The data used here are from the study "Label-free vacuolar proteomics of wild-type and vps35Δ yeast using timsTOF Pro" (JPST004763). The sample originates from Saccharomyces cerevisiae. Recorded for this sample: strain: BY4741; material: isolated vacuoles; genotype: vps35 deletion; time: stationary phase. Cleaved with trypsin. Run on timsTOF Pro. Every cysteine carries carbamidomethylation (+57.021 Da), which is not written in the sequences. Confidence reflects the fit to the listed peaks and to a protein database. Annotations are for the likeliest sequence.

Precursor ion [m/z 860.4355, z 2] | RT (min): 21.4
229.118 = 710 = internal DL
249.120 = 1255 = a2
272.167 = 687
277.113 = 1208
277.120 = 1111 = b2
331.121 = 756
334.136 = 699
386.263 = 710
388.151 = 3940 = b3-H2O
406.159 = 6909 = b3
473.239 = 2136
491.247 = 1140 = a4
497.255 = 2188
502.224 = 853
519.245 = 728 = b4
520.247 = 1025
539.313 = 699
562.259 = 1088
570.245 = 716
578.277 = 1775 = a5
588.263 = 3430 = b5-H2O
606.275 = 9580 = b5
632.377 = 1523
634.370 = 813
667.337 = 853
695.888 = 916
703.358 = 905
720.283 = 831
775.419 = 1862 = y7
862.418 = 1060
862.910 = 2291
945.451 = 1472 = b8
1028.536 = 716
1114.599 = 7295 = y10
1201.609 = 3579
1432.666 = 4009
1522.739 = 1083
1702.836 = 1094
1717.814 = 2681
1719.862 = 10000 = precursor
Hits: {"EFEISPELATVDLEK": 0.90}
Elemental formula: C77H122N16O28; Calculated mass: 1718.8614 Da; Explained intensity: 59%; Bonds covered: 5 of 14; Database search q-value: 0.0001; Protein match: Pheromone-regulated membrane protein 4 (PRM4, Q12498); Species: Saccharomyces cerevisiae; Measured neutral mass: 1718.856 Da; Residues whose order the peaks leave open: E1-F2, P6-L8, A9-K15